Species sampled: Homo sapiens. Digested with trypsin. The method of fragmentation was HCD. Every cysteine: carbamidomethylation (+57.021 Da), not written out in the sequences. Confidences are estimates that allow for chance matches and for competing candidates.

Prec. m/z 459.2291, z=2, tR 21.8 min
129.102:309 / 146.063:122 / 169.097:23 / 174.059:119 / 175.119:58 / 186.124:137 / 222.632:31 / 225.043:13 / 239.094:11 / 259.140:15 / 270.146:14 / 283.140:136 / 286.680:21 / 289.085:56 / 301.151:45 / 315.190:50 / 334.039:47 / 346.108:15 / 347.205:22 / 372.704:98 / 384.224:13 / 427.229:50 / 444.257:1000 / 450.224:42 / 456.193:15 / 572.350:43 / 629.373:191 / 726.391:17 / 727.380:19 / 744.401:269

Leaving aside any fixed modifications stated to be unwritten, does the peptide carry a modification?
Modified: yes (acetylation on the N-terminus).

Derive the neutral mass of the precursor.
916.444 Da, which is the difference m/z − 1.00728 multiplied by 2.

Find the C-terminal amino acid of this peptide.
That is arginine (R).

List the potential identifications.
(ac)-MDGKPATR [almost certain]

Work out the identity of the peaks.
175.12 -> y1 | 347.21 -> y3 | 444.26 -> y4 | 222.63 -> y4^2 | 572.35 -> y5 | 286.68 -> y5^2 | 629.37 -> y6 | 315.19 -> y6^2 | 744.40 -> y7 | 372.70 -> y7^2 | 174.06 -> b1 | 289.09 -> b2 | 346.11 -> b3 | 259.14 -> y2-NH3 | 427.23 -> y4-NH3 | 726.39 -> y7-H2O | 727.38 -> y7-NH3 | 456.19 -> b4-H2O | 146.06 -> a1 | 450.22 -> p-H2O^2 | 169.10 -> internal PA | 186.12 -> internal GK | 270.15 -> internal PAT | 301.15 -> internal DGK

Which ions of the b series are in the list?
b1, b2 and b3.